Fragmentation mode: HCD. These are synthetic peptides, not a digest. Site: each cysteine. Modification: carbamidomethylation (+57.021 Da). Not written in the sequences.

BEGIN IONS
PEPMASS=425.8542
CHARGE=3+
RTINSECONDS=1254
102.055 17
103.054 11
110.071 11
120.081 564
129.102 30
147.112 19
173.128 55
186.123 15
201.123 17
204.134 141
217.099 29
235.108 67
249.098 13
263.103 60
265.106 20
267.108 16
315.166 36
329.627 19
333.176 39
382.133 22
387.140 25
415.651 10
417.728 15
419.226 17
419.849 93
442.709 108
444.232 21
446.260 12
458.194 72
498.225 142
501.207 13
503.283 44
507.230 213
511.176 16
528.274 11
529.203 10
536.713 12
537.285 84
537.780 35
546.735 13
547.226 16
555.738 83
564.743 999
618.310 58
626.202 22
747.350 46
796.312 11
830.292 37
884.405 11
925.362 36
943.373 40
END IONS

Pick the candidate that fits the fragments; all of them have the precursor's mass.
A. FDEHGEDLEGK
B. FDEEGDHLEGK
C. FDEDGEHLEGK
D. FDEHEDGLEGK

D fits best. The counts of b and y ions that match are 16 for A, 13 for B, 13 for C and 20 for D.

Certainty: high, 99%
Peaks accounted for:
  102.06 imm. E
  110.07 imm. H
  120.08 imm. F
  129.10 y1-H2O
  147.11 y1
  186.12 y2-H2O
  204.13 y2
  235.11 a2
  249.10 internal EH-H2O
  263.10 b2
  265.11 b4++
  267.11 internal EH
  315.17 y3-H2O
  329.63 b5++
  333.18 y3
  382.13 internal DEH
  387.14 b6++
  415.65 b7++
  419.85 precursor-H2O+++
  442.71 y8++
  446.26 y4
  498.23 y9-H2O++
  501.21 a4
  503.28 y5
  507.23 y9++
  511.18 internal DEHE
  529.20 b4
  536.71 b9++
  555.74 y10-H2O++
  564.74 y10++
  618.31 y6
  747.35 y7
  830.29 b7
  884.41 y8
  925.36 b8-H2O
  943.37 b8